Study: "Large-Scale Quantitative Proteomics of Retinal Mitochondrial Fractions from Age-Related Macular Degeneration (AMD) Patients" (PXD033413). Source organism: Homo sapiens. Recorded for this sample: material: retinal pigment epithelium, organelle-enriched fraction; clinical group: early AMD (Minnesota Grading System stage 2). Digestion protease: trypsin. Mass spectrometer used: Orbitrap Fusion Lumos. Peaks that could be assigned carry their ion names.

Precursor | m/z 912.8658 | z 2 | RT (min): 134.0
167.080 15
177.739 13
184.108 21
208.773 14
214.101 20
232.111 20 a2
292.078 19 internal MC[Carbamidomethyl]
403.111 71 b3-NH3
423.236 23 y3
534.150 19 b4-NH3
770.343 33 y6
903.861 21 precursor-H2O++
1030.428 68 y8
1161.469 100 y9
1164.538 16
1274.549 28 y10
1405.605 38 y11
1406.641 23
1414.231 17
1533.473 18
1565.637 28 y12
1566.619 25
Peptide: QMC[Carbamidomethyl]MIMMEMTDFTR, probability 99%
Modified residues: carbamidomethylation on C3
Precursor error: -2.0 ppm
Explained intensity: 72%
Precursor neutral mass: 1823.717 Da
Stretches of unproven order: Q1-M2, M7-E8, M9-D11, F12-R14